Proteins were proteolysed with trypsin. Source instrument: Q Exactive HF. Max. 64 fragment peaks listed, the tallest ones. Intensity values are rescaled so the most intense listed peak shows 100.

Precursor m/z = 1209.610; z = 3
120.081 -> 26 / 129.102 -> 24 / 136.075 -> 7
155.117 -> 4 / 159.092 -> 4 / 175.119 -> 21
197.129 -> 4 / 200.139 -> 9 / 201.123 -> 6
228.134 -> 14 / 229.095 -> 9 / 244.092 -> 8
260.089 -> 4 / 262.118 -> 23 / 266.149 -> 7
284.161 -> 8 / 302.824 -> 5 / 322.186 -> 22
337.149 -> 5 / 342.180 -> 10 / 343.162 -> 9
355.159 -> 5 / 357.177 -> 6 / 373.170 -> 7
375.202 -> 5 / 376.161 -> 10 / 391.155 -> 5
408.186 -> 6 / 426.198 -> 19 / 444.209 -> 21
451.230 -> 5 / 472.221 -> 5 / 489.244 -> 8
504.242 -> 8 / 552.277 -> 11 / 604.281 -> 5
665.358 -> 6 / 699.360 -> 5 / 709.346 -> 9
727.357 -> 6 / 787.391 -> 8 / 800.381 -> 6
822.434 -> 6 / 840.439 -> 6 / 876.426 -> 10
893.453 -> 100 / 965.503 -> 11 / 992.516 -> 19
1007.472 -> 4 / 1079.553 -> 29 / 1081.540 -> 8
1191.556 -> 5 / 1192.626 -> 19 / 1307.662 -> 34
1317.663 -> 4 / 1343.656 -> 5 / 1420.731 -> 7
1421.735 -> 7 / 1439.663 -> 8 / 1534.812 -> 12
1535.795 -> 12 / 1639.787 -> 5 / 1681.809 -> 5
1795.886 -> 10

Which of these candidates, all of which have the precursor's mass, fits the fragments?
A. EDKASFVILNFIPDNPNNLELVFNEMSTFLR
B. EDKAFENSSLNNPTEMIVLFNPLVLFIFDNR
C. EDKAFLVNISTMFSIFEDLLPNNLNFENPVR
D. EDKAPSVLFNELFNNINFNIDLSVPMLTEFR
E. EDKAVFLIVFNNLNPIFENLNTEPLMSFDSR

D

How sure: 99%
Peak assignments: immonium F at 120.081, y(1) at 175.119, int VP at 197.129, int KA at 200.139, int LS at 201.123, int NI at 228.134, int NE at 244.092, int FN at 262.118, int PSV-H2O at 266.149, int PSV at 284.161, y(2) at 322.186, int NID at 343.162, b(3)-H2O at 355.159, int NEL at 357.177, b(3) at 373.170, int LFN at 375.202, int FNN at 376.161, b(4)-H2O at 426.198, b(4) at 444.209, y(3) at 451.230, int LFNN at 489.244, int LFNE at 504.242, y(4) at 552.277, y(5) at 665.358, a(7) at 699.360, b(7)-H2O at 709.346, b(7) at 727.357, b(8)-H2O at 822.434, b(8) at 840.439, y(7)-NH3 at 876.426, y(7) at 893.453, y(8) at 992.516, y(9) at 1079.553, y(10) at 1192.626, y(11) at 1307.662, y(12) at 1420.731, y(12) iso1 at 1421.735, y(13) at 1534.812, y(15) at 1795.886